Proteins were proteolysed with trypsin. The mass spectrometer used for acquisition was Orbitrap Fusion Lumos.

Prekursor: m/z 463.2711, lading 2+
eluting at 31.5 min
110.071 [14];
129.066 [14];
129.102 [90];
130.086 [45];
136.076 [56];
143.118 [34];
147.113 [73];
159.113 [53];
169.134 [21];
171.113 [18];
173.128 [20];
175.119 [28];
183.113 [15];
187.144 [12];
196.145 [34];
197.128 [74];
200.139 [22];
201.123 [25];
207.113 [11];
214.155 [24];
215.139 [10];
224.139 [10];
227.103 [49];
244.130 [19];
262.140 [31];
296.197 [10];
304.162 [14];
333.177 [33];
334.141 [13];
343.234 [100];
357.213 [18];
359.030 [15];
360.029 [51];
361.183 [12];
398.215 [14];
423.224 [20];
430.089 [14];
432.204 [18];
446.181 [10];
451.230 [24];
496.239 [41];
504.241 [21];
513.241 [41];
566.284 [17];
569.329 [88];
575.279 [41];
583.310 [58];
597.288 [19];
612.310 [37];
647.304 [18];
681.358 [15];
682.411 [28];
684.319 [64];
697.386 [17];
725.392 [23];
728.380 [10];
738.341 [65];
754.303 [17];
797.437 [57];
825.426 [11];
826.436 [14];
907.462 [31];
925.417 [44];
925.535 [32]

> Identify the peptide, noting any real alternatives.
1) KDIPEPVK	0.99

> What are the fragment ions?
y(1)-H2O 129.102, y(1)-NH3 130.086, y(1) 147.113, b(2)-NH3 227.103, b(2) 244.130, y(3) 343.234, b(3) 357.213, internal PEPV 423.224, b(5)-NH3 566.284, y(5) 569.329, b(5) 583.310, y(6) 682.411, y(7) 797.437, prec 925.535
Probable co-eluting peptide: QISTYADK, charge 2, m/z 463.23; its peaks: y(2) 262.140, y(3) 333.177, y(4) 496.239, y(5) 597.288, y(6) 684.319